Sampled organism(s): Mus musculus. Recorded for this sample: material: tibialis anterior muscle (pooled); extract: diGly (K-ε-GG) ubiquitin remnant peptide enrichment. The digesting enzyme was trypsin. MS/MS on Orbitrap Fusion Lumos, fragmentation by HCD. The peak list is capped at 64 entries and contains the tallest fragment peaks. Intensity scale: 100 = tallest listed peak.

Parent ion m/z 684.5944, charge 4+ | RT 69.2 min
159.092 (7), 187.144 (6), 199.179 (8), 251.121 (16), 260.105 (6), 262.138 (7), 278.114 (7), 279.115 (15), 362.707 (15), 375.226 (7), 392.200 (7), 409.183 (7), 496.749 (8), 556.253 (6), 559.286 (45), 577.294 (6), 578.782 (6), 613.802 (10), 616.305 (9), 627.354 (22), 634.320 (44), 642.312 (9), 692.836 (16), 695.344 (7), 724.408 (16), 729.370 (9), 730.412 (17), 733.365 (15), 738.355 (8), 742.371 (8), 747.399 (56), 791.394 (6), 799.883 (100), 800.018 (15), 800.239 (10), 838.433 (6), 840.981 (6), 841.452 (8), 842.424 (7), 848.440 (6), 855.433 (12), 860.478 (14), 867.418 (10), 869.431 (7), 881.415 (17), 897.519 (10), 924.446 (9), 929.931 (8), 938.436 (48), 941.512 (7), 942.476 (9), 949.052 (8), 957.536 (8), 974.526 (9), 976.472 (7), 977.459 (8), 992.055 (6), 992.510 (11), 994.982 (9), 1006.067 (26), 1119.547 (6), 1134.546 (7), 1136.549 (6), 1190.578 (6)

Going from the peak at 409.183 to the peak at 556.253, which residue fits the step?
The gap comes to 147.070. The residue that fits is phenylalanine (F), residue mass 147.068.

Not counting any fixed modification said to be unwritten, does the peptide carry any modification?
Yes, record oxidation on W21.

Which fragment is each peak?
262.138 -> y2; 375.226 -> y3; 577.294 -> y4; 634.320 -> y5; 747.399 -> y6; 860.478 -> y7; 974.526 -> y8; 409.183 -> b4; 556.253 -> b5; 855.433 -> b8; 992.510 -> b9; 496.749 -> b9++; 613.802 -> b11++; 642.312 -> b12++; 692.836 -> b13++; 742.371 -> b14++; 799.883 -> b15++; 881.415 -> b16++; 938.436 -> b17++; 994.982 -> b18++; 559.286 -> y4-H2O; 616.305 -> y5-H2O; 738.355 -> b7-H2O; 733.365 -> b14-H2O++; 929.931 -> b17-NH3++; 260.105 -> GW[Oxidation] internal; 278.114 -> YN internal; 159.092 -> immonium W

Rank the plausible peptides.
AEAHFSLVHYAGTVDYNIIGW[Oxidation]LDK - 0.90

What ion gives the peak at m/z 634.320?
The peak at m/z 634.320 is the ion y5, which here means the last 5 residues (GWLDK), charge 1+.